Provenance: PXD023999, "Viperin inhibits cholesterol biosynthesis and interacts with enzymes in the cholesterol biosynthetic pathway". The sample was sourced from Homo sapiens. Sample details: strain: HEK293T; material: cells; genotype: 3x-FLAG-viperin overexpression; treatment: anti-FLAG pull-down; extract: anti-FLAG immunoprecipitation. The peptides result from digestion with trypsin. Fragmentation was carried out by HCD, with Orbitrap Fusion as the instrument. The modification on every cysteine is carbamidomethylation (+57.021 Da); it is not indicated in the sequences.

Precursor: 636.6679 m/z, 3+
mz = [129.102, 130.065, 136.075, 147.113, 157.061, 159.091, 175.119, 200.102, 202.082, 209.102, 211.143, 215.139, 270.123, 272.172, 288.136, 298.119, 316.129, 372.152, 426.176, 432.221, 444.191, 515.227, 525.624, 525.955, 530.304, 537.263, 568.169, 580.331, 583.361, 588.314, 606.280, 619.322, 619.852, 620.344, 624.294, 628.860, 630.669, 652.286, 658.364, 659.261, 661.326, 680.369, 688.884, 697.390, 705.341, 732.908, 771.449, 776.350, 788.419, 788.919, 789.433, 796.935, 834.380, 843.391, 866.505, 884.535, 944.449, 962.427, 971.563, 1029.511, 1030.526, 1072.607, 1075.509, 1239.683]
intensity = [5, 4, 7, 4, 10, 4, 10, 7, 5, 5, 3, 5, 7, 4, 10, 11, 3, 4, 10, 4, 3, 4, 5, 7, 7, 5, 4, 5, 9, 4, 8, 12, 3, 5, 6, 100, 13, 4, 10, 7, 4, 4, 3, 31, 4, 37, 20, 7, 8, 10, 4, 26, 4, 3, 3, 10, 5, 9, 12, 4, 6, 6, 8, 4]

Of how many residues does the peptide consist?
It contains 16 residues.

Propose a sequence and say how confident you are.
EWQAHPLYGSRPTLPR - 0.99

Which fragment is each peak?
y1+ at 175.119, y2+ at 272.172, y5+ at 583.361, y10++ at 580.331, y11++ at 628.860, y12++ at 697.390, y13++ at 732.908, y14++ at 796.935, b2+ at 316.129, b3+ at 444.191, b4+ at 515.227, b5+ at 652.286, y11-NH3+ at 1239.683, y11-H2O++ at 619.852, y11-NH3++ at 620.344, y12-NH3++ at 688.884, y14-NH3++ at 788.419, b2-H2O+ at 298.119, b3-H2O+ at 426.176, a2+ at 288.136, a5+ at 624.294, precursor-H2O+++ at 630.669, int. QA at 200.102, int. AH at 209.102, int. PL at 211.143, int. TL at 215.139, immonium Y at 136.075, immonium W at 159.091, y14-NH3++ isotope at 788.919